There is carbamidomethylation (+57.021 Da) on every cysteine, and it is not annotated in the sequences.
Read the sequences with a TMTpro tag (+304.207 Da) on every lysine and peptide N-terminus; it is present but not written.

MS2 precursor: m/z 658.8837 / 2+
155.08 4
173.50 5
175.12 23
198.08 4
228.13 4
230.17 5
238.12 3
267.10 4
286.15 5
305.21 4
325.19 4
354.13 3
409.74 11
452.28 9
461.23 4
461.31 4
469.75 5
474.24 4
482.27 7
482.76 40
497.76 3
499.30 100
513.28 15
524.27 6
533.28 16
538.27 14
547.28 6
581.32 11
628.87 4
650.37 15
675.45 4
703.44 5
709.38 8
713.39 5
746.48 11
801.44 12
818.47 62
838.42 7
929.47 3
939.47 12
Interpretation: RLEDPVQR (prob. 0.90)
Modifications: only the fixed ones
Intensity explained: 55%
Bonds covered: 4 of 7
Interpreted peaks: [(499.30, "y4+"), (818.47, "b4+"), (175.12, "y1+"), (650.37, "prec-NH3++"), (801.44, "b4-NH3+"), (409.74, "b4++"), (482.27, "y4-NH3+"), (703.44, "b3+"), (286.15, "y2-NH3+"), (461.31, "b1+"), (325.19, "PVQ internal"), (305.21, "cleaved tag"), (675.45, "a3+"), (228.13, "VQ internal")]

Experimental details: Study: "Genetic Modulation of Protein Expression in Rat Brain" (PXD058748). Sample origin: Rattus norvegicus. Experimental condition: material: whole brain. Peptides were produced with trypsin as the protease. MS2 spectra: HCD, acquired on Orbitrap Fusion.